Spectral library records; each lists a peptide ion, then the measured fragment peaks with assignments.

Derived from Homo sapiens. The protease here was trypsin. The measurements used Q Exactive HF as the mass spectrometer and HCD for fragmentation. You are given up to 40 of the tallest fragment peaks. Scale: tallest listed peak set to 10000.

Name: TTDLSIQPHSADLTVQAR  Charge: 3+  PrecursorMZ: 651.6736
147.113|764
157.097|2120
166.061|701
173.128|2065 int(LS-28)
175.106|3635 a2
185.092|2286 b2-18
200.139|893
201.123|3003 int(LS)
203.102|2430 b2
207.110|2800
212.270|1771
217.082|881 int(TD)
229.116|964 int(DL)
235.119|2925 int(PH)
242.149|661 int(IQ)
256.092|623
298.139|1753 int(DLS-18)
300.118|2637 b3-18
316.150|1676 int(DLS)
318.128|2255 b3
374.214|621 y3
411.223|860
432.244|690
540.281|1036 y10-18^2+
549.288|2678 y10^2+
554.280|1039
574.329|984 y5
588.810|905 y11-18^2+
597.814|3203 y11^2+
653.334|2247 y12-17^2+
687.414|2539 y6
761.901|680 y14^2+
802.444|1294 y7
873.480|2090 y8
942.502|652 y9-18
960.509|5630 y9
1097.571|2139 y10
1177.604|687 y11-17
1194.621|10000 y11
1305.653|676 y12-17
Probability: 99%